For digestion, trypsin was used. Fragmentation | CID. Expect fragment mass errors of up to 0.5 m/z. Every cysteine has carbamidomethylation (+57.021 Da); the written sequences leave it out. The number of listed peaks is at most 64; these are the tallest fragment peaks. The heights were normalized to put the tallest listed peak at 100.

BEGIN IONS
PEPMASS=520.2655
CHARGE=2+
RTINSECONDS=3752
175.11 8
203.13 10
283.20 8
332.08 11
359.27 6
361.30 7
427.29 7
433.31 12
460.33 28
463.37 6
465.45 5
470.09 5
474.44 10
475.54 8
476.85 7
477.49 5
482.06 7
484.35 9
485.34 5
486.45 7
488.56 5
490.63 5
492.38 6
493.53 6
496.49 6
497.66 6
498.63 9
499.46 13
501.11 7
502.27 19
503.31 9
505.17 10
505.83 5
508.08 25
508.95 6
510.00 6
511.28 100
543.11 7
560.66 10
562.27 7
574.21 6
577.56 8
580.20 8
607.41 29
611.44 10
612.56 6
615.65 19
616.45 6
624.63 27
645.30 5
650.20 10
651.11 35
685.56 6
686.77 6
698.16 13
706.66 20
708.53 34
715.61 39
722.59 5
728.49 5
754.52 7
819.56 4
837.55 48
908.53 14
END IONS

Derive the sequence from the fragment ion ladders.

From precursor m/z 520.2655 and charge 2+, the neutral mass comes to 1038.516 Da.

In the y series, reading runs from the C-terminus and begins at water plus a proton (19.018):
y? 359.27: +340.25 = an unread stretch
y? 460.33: +101.06 = T
y? 607.41: +147.08 = F
y? 708.53: +101.12 = T
y? 837.55: +129.02 = E
y? 908.53: +70.98 = A
Final y -> MH+: 130.99 = M

b ions: N-terminus first, starting mass one proton (1.007):
b2 203.13: +202.12 = a mass that would fit A + M, or D + S, or T + T
b3 332.08: +128.95 = E
b4 433.31: +101.23 = T
b5 580.20: +146.89 = F

These singly charged ions give only part of the sequence: MAETFT<gap 340.25>.

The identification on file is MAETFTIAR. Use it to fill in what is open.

340.25: IAR, 340.222 by calculation
Peptide mass: 1038.517 Da (calculated).

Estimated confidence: 99%
Fragment assignments: b2 = 203.13; b3 = 332.08; y3 = 359.27; b4 = 433.31; y4 = 460.33; p-H2O++ = 511.28; b5-H2O = 562.27; b5 = 580.20; y5 = 607.41; y6 = 708.53; y7-H2O = 819.56; y7 = 837.55; y8 = 908.53